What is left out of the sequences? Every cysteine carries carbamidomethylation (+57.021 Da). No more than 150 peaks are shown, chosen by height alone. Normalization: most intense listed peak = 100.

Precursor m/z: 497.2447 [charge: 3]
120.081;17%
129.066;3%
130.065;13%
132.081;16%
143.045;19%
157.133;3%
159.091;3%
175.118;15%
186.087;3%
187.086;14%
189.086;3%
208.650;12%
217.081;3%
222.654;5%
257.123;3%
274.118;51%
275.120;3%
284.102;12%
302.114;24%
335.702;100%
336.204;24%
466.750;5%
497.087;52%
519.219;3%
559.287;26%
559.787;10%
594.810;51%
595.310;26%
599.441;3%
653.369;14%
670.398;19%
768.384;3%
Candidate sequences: {"DWAGQFDPELRR": "99%"}
Molecular formula: C66H96N20O20 | Precursor mass error: +0.9 ppm | Bond coverage: 6 of 11 | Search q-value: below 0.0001 | Protein match: Glutamyl-tRNA synthetase (gltX, A0A9R0NXX6) | Measured neutral mass: 1488.712 Da | Order taken from the database: D1-W2, G4-Q5, F6-D7, P8-E9, L10-R11
Ion assignments:
175.118 y1
222.654 y3++
670.398 y5
335.702 y5++
466.750 y7++
559.287 y9++
594.810 y10++
302.114 b2
653.369 y5-NH3
284.102 b2-H2O
274.118 a2
129.066 internal-AG
186.087 internal-GQ
257.123 internal-AGQ
120.081 imm F
159.091 imm W
275.120 a2 iso1
336.204 y5++ iso1
559.787 y9++ iso1
595.310 y10++ iso1

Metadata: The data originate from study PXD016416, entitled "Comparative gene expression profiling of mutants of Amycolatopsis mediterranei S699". The sample was sourced from Amycolatopsis mediterranei S699. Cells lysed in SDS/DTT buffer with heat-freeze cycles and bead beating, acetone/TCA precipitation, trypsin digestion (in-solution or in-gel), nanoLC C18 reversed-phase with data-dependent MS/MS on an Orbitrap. Sample details: material: cells. The peptides come from proteins digested with trypsin. MS instrument: Q Exactive.